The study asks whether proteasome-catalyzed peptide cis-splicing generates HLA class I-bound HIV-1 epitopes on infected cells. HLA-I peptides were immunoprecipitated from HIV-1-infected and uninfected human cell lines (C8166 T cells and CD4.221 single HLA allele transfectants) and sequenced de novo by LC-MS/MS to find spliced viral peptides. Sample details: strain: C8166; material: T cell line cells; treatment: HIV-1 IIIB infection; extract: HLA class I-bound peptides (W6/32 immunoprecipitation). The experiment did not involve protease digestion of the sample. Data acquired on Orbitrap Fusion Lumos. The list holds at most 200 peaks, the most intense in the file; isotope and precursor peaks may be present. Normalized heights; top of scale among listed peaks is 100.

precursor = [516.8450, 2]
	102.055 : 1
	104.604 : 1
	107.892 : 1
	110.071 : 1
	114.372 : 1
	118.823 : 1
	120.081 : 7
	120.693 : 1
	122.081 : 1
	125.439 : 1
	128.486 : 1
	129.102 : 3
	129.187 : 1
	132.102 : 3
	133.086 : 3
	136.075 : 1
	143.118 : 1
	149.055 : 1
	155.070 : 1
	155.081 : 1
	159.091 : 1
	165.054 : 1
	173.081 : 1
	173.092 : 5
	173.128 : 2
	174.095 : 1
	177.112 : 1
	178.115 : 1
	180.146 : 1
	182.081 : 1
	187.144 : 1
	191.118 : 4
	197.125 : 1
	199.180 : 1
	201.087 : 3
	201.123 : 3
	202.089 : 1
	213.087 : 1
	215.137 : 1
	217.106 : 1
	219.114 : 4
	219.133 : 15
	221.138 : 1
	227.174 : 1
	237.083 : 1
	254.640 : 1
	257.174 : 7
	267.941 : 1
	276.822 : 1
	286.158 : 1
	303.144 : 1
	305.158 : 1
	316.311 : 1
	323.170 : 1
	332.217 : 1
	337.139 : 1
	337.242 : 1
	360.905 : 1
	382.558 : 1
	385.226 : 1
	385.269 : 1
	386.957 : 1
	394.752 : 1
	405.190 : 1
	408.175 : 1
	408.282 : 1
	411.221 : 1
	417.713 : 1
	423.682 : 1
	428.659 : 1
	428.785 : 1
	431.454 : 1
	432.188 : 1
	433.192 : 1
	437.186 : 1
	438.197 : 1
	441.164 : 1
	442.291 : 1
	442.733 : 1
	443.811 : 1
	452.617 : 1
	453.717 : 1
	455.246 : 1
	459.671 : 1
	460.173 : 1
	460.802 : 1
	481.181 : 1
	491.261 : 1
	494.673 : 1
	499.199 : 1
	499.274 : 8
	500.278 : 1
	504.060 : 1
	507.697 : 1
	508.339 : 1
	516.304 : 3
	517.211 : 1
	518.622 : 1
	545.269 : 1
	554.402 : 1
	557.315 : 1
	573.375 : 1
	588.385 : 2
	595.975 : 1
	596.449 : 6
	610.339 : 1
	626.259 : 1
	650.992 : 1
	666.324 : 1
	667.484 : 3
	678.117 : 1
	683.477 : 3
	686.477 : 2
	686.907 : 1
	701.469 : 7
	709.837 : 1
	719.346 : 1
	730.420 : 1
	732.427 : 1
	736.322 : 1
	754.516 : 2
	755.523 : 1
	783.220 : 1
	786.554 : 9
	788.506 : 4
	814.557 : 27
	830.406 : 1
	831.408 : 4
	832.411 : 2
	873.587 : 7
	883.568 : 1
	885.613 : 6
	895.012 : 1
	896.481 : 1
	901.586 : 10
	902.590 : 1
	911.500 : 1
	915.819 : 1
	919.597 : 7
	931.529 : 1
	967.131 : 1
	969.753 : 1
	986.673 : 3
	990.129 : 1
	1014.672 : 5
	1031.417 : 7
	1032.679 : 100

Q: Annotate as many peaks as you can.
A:
imm. F	120.081
y1+	132.102
a2+	191.118
y2-H2O+	201.123
b2+	219.114
y2+	219.133
y3+	332.217
b8-H2O++	442.291
b5+	588.385
y6+	686.477
b6+	701.469
a7+	786.554
b7+	814.557
a8+	873.587
b8-H2O+	883.568
y8+	885.613
b8+	901.586
b8+ isotope	902.590
p+	1032.679

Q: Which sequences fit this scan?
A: FAKKLLISL, 0.99

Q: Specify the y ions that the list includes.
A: y1, y2, y3, y6 and y8.

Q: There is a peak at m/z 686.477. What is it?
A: The ion y6+ gives the peak at m/z 686.477; it corresponds to the last 6 residues (KLLISL), charge 1+.